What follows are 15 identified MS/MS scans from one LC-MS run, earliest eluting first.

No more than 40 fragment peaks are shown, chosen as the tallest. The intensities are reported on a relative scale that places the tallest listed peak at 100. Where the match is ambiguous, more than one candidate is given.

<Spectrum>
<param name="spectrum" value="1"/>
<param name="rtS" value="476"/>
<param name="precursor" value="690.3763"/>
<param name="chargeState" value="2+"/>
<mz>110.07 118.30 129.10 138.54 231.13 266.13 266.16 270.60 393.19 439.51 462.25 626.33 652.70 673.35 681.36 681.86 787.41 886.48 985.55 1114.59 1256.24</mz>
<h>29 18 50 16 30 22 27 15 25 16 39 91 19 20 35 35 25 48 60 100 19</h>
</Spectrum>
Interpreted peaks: 787.41 is y7, 886.48 is y8 +V, 985.55 is y9 +V, 1114.59 is y10 +E, 626.33 is y11²⁺ +H, 266.16 is b2 +KH, 681.36 is precursor-H2O²⁺, 681.86 is precursor-NH3²⁺, 110.07 is H immonium
Sequences that fit:
#1 KHEVVEAVQQGR 0.90
Modifications: none
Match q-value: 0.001
Protein: endopeptidase La (SAMN02745219_03050, A0A1M6L4L8)
Specificity: one end was not made by the enzyme

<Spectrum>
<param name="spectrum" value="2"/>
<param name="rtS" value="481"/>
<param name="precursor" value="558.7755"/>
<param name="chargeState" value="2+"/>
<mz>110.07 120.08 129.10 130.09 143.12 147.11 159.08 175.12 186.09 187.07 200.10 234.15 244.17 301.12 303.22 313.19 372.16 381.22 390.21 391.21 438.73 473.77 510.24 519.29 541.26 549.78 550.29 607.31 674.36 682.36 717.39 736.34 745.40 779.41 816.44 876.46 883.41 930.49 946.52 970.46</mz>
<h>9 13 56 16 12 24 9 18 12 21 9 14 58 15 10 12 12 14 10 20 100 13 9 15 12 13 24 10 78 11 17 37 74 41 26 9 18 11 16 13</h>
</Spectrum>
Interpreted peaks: 175.12 is y1 +R, 674.36 is y7, 745.40 is y8 +A, 816.44 is y9 +A, 930.49 is y10 +N, 187.07 is b2 +GE, 301.12 is b3 +N, 372.16 is b4 +A, 159.08 is a2, 549.78 is precursor-H2O²⁺, 186.09 is int AGG, 200.10 is int AAG
Sequences that fit:
#1 GENAAGGNGITR 0.90
Modifications: none
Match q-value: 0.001
Specificity: one end was not made by the enzyme

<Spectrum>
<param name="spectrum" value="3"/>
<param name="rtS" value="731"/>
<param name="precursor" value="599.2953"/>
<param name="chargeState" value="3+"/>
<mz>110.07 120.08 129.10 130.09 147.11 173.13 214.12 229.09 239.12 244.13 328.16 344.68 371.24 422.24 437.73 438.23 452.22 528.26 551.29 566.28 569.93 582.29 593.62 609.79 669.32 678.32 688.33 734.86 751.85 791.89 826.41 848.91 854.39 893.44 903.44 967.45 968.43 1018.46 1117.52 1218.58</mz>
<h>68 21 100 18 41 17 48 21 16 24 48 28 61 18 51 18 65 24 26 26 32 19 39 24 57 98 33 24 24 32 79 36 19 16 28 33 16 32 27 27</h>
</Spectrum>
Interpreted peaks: 147.11 is y1 +K, 422.24 is y4 +AGF, 551.29 is y5 +E, 688.33 is y6 +H, 344.68 is y6²⁺, 903.44 is y9 +GGT, 452.22 is y9²⁺, 1018.46 is y10 +D, 1117.52 is y11 +V, 1218.58 is y12 +T, 609.79 is y12²⁺, 678.32 is y13²⁺ +H, 734.86 is y14²⁺ +I, 791.89 is y15²⁺ +N, 528.26 is y15³⁺, 848.91 is y16²⁺ +N, 566.28 is y16³⁺, 214.12 is b2 +VN, 328.16 is b3 +N, 893.44 is b8, 751.85 is b15²⁺, 129.10 is y1-H2O, 130.09 is y1-NH3, 669.32 is y13-H2O²⁺, 438.23 is b8-H2O²⁺, 593.62 is precursor-NH3³⁺, 229.09 is int NN, 239.12 is int HT, 110.07 is H immonium, 120.08 is F immonium
Sequences that fit:
#1 VNNIHTVDGGTHEAGFK 0.90
Modifications: none
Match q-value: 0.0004
Specificity: one end was not made by the enzyme

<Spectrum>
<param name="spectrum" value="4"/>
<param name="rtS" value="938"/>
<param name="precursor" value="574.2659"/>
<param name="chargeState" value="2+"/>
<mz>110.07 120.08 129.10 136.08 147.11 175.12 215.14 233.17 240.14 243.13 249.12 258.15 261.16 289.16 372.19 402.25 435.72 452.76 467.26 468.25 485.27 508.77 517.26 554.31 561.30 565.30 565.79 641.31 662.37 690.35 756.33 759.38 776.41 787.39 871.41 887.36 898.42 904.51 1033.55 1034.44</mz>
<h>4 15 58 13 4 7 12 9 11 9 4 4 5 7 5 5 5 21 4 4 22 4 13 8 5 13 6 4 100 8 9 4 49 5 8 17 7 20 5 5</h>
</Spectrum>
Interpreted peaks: 175.12 is y1 +R, 641.31 is y5, 756.33 is y6 +D, 887.36 is y7 +M, 1034.44 is y8 +F, 261.16 is b2 +LF, 233.17 is a2, 110.07 is H immonium, 120.08 is F immonium
Sequences that fit:
#1 LFMDEEHAR 0.85
Modifications: none
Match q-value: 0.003
Protein: Uncharacterized conserved protein YloU, alkaline shock protein (Asp23) family (SAMN02745219_00945, A0A1M6DKB0)
Specificity: one end was not made by the enzyme

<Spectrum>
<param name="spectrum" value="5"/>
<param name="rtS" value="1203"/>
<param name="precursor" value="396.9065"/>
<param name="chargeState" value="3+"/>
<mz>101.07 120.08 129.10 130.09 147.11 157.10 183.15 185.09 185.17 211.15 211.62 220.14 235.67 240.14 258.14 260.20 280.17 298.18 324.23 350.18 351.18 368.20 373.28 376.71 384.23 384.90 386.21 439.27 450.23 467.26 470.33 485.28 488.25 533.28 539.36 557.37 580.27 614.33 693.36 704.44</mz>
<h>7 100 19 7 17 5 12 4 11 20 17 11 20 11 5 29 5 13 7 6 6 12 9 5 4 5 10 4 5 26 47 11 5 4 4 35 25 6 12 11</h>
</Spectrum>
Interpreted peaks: 147.11 is y1 +K, 260.20 is y2 +I, 373.28 is y3 +I, 470.33 is y4 +P, 235.67 is y4²⁺, 557.37 is y5 +S, 704.44 is y6 +F, 258.14 is b2 +EK, 386.21 is b3 +Q, 485.28 is b4 +V, 129.10 is y1-H2O, 130.09 is y1-NH3, 539.36 is y5-H2O, 240.14 is b2-H2O, 368.20 is b3-H2O, 185.09 is b3-NH3²⁺, 467.26 is b4-H2O, 614.33 is b5-H2O, 351.18 is b6-H2O²⁺, 183.15 is int PI-CO, 211.15 is int PI, 280.17 is int SPI-H2O, 298.18 is int SPI, 324.23 is int PII, 101.07 is Q immonium, 120.08 is F immonium
Sequences that fit:
#1 EKQVFSPIIK 0.99
Modifications: none
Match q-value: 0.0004
Protein: Ferredoxin--NADP+ reductase (SAMN02745219_02205, A0A1M6I5J4)
Specificity: one end was not made by the enzyme

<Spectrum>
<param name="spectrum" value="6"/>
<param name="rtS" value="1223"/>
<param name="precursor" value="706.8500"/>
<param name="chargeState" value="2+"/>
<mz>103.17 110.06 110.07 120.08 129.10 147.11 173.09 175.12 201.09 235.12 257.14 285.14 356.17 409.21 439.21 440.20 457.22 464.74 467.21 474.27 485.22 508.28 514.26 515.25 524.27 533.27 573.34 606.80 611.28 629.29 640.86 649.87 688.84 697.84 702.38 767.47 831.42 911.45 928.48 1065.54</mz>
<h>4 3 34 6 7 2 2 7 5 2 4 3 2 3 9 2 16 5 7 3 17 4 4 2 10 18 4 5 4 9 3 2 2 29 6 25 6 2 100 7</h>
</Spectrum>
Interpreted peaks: 175.12 is y1 +R, 474.27 is y4 +GLE, 573.34 is y5 +V, 702.38 is y6 +E, 831.42 is y7 +E, 928.48 is y8 +P, 464.74 is y8²⁺, 1065.54 is y9 +H, 533.27 is y9²⁺, 606.80 is y10²⁺ +F, 201.09 is b2 +EA, 485.22 is b4 +FH, 911.45 is y8-NH3, 524.27 is y9-H2O²⁺, 467.21 is b4-H2O, 173.09 is a2, 457.22 is a4, 697.84 is precursor-H2O²⁺, 235.12 is int HP, 257.14 is int FH-CO, 285.14 is int FH, 356.17 is int AFH, 110.07 is H immonium, 120.08 is F immonium
Sequences that fit:
#1 EAFHPEEVGLER 0.99
Modifications: none
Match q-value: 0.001
Specificity: one end was not made by the enzyme

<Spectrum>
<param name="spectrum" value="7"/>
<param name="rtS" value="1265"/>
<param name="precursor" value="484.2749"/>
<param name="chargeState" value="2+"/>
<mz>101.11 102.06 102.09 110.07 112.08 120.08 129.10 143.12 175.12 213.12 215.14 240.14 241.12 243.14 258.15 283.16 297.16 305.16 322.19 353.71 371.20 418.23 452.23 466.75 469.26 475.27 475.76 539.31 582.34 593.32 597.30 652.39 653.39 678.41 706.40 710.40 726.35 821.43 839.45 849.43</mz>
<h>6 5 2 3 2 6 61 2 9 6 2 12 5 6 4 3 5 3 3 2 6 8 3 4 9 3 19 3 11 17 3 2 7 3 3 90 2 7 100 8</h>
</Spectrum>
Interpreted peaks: 175.12 is y1 +R, 322.19 is y2 +F, 469.26 is y3 +F, 582.34 is y4 +L, 653.39 is y5 +A, 710.40 is y6 +G, 839.45 is y7 +E, 258.15 is b2 +KE, 305.16 is y2-NH3, 452.23 is y3-NH3, 283.16 is y4-NH3²⁺, 821.43 is y7-H2O, 240.14 is b2-H2O, 241.12 is b2-NH3, 101.11 is a1, 475.27 is precursor-H2O²⁺, 475.76 is precursor-NH3²⁺, 102.06 is E immonium, 120.08 is F immonium
Sequences that fit:
#1 KEGALFFR 0.99
Modifications: none
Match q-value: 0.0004
Protein: Putative adenylylsulfate reductase-associated electron transfer protein QmoB (SAMN02745219_03060, A0A1M6L585)
Specificity: one end was not made by the enzyme

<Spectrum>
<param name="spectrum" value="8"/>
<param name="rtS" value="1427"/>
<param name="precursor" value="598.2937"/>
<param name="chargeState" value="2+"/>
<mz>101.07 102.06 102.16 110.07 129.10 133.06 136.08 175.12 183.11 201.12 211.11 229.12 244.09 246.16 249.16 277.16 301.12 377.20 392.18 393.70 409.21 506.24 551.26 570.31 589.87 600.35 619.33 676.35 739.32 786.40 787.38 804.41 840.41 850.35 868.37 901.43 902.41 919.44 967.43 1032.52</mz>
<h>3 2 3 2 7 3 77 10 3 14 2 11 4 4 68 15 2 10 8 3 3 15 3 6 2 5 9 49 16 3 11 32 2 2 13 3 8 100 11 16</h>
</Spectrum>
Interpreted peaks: 175.12 is y1 +R, 246.16 is y2 +A, 377.20 is y3 +M, 506.24 is y4 +E, 619.33 is y5 +L, 676.35 is y6 +G, 804.41 is y7 +Q, 919.44 is y8 +D, 1032.52 is y9 +L, 277.16 is b2 +YL, 392.18 is b3 +D, 786.40 is y7-H2O, 787.38 is y7-NH3, 393.70 is y7-H2O²⁺, 901.43 is y8-H2O, 902.41 is y8-NH3, 249.16 is a2, 201.12 is int LD-CO, 229.12 is int LD, 244.09 is int DQ, 301.12 is int DQG, 101.07 is Q immonium, 102.06 is E immonium, 136.08 is Y immonium
Sequences that fit:
#1 YLDQGLEMAR 0.99
Modifications: none
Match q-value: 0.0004
Protein: Ribonuclease 3 (rnc, A0A1M6EKR9)
Specificity: one end was not made by the enzyme

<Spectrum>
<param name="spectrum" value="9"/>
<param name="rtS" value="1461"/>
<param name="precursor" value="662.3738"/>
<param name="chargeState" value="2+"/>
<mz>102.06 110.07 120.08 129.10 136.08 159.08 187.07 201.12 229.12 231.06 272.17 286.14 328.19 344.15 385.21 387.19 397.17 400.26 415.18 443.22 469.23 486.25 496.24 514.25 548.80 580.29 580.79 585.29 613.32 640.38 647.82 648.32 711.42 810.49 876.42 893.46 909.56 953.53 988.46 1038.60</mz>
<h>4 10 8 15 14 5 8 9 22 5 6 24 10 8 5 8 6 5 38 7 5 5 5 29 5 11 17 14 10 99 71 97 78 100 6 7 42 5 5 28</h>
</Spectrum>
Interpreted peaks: 272.17 is y2 +PR, 640.38 is y6, 711.42 is y7 +A, 810.49 is y8 +V, 909.56 is y9 +V, 1038.60 is y10 +E, 187.07 is b2 +AD, 286.14 is b3 +V, 415.18 is b4 +E, 514.25 is b5 +V, 613.32 is b6 +V, 397.17 is b4-H2O, 496.24 is b5-H2O, 159.08 is a2, 387.19 is a4, 201.12 is int VE-CO, 229.12 is int VE, 328.19 is int VEV, 344.15 is int DVE, 443.22 is int DVEV, 102.06 is E immonium
Sequences that fit:
#1 ADVEVVAPGTLPR 0.99
Modifications: none
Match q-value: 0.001
Protein: Phenylacetate-coenzyme A ligase (SAMN02745219_00225, A0A1M6APC6)
Specificity: one end was not made by the enzyme

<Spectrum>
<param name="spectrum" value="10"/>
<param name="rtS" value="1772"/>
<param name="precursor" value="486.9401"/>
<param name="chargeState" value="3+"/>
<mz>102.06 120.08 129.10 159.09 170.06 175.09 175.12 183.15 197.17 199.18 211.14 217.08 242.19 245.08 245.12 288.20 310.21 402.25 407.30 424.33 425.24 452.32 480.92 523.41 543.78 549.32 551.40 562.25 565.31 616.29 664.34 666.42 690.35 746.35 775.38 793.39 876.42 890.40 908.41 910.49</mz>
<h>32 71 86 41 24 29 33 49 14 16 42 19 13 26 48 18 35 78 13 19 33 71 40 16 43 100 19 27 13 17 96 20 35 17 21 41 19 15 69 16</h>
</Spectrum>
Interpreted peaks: 175.12 is y1 +R, 288.20 is y2 +L, 402.25 is y3 +N, 549.32 is y4 +F, 664.34 is y5 +D, 793.39 is y6 +E, 908.41 is y7 +D, 242.19 is b2 +KL, 452.32 is b4 +PI, 551.40 is b5 +V, 666.42 is b6 +D, 910.49 is b8 +ED, 775.38 is y6-H2O, 890.40 is y7-H2O, 424.33 is a4, 183.15 is int LP-CO, 211.14 is int LP, 217.08 is int DE-CO, 245.08 is int DE, 310.21 is int PIV, 425.24 is int PIVD, 102.06 is E immonium, 120.08 is F immonium
Sequences that fit:
#1 KLPIVDEDFNLR 0.99
Modifications: none
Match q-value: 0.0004
Protein: Inosine-5'-monophosphate dehydrogenase (guaB, A0A1M6CIL3)
Specificity: one end was not made by the enzyme

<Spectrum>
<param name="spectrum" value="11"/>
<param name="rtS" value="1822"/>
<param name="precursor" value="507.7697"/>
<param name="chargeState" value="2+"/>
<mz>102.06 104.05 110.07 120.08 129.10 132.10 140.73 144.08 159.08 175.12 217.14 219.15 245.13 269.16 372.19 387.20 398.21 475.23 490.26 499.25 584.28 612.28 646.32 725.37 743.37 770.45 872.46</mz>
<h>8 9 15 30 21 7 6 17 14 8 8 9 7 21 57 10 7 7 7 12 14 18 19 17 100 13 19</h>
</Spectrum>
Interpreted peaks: 132.10 is y1 +L, 269.16 is y2 +H, 398.21 is y3 +E, 499.25 is y4 +T, 646.32 is y5 +F, 743.37 is y6 +P, 372.19 is y6²⁺, 159.08 is b2 +TG, 725.37 is y6-H2O, 217.14 is int PF-CO, 245.13 is int PF, 612.28 is int PFTEH, 102.06 is E immonium, 110.07 is H immonium, 120.08 is F immonium
Sequences that fit:
#1 TGIPFTEHL 0.99
Modifications: none
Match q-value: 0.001
Specificity: one end was not made by the enzyme

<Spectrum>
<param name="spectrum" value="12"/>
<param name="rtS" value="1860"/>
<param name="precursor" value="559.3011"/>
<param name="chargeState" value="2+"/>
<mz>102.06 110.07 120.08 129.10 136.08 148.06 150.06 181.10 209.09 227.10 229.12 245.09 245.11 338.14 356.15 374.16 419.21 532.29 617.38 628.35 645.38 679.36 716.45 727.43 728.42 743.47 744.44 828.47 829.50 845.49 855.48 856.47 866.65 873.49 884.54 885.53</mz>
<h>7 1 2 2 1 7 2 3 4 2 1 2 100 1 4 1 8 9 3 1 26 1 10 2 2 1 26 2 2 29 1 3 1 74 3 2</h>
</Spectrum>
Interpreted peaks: 148.06 is y1 +E, 245.11 is y2 +P, 374.16 is y3 +E, 419.21 is b3 +RFD, 532.29 is b4 +L, 645.38 is b5 +I, 744.44 is b6 +V, 873.49 is b7 +E, 227.10 is y2-H2O, 356.15 is y3-H2O, 628.35 is b5-NH3, 855.48 is b7-H2O, 617.38 is a5, 716.45 is a6, 845.49 is a7, 229.12 is int DL, 102.06 is E immonium, 120.08 is F immonium
Sequences that fit:
#1 RFDLIVEPE 0.99
Modifications: none
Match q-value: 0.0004
Protein: Uncharacterized protein YPO0396 (SAMN02745219_02383, A0A1M6INZ1)
Specificity: one end was not made by the enzyme

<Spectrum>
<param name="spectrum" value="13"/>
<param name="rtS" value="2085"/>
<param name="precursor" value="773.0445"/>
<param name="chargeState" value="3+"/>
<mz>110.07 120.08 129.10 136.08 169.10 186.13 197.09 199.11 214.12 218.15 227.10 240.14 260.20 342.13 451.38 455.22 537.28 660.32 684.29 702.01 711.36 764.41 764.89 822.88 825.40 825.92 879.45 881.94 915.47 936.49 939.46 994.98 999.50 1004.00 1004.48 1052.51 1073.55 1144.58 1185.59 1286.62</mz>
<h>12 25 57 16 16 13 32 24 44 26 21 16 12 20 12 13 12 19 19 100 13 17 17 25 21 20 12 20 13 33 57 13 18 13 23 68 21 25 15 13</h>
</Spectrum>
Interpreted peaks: 218.15 is y2 +KA, 879.45 is y8, 936.49 is y9 +G, 1073.55 is y10 +H, 537.28 is y10²⁺, 1144.58 is y11 +A, 825.40 is y15²⁺, 881.94 is y16²⁺ +I, 939.46 is y17²⁺ +D, 1052.51 is y19²⁺ +PE, 702.01 is y19³⁺, 214.12 is b2 +VN, 994.98 is y18-H2O²⁺, 197.09 is b2-NH3, 186.13 is a2, 199.11 is int PE-CO, 227.10 is int PE, 342.13 is int PED, 684.29 is int PEDIND, 110.07 is H immonium, 136.08 is Y immonium
Sequences that fit:
#1 VNPEDINDYLAHGGYQALEKA 0.90
Modifications: none
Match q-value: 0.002
Protein: NADH-quinone oxidoreductase subunit F (GFC01_01525, A0A6N7ILZ8)
Specificity: one end was not made by the enzyme

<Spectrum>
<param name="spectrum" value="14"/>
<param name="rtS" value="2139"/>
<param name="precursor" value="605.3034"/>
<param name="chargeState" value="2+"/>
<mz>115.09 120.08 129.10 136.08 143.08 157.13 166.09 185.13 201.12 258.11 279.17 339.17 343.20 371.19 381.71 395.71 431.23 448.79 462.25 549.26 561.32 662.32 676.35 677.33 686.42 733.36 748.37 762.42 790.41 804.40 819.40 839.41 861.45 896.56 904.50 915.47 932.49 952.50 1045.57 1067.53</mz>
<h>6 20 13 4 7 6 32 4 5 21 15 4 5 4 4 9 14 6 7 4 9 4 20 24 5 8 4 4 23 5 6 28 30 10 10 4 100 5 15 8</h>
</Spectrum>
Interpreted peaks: 462.25 is y4, 561.32 is y5 +V, 676.35 is y6 +D, 839.41 is y7 +Y, 952.50 is y8 +L, 1067.53 is y9 +D, 143.08 is b2 +AA, 258.11 is b3 +D, 371.19 is b4 +L, 115.09 is a2, 343.20 is a4, 136.08 is Y immonium
Sequences that fit:
#1 AADLYDVVMGR 0.99
Modifications: none
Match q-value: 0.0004
Protein: DUF499 domain-containing protein (GFC01_12375, A0A6N7ISI3)
Specificity: one end was not made by the enzyme

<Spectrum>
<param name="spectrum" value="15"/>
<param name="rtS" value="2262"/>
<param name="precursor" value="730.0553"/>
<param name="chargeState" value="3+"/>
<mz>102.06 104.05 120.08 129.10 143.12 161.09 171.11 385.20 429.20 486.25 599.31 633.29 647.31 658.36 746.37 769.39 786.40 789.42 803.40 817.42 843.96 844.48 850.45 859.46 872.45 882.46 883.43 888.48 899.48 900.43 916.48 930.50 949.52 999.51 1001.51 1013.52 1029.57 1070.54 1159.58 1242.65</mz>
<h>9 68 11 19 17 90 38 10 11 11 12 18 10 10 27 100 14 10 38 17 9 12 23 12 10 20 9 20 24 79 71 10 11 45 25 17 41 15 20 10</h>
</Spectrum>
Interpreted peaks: 161.09 is y2 +AA, 1159.58 is y12, 171.11 is b2 +VA, 599.31 is b6, 746.37 is b7 +F, 803.40 is b8 +G, 916.48 is b9 +L, 1029.57 is b10 +L, 899.48 is b18²⁺, 143.12 is a2, 888.48 is a9, 429.20 is int IGEE, 102.06 is E immonium, 104.05 is M immonium, 120.08 is F immonium
Sequences that fit:
#1 VAIGEEFGLLPGEKATGQMVAA 0.90
Modifications: none
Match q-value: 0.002
Protein: 2Fe-2S iron-sulfur cluster binding domain-containing protein (GFC01_00010, A0A6N7IL32)
Specificity: one end was not made by the enzyme

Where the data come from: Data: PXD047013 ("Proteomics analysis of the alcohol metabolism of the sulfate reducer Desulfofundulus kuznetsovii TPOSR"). organism=Desulfofundulus sp. TPOSR. Conditions of this sample: strain: TPOSR (DSM 110707); genome: GCF_011393055.1; material: cells; time: mid-exponential phase. The enzyme used for digestion was trypsin. Instrument: Orbitrap Exploris 480; fragmentation: HCD.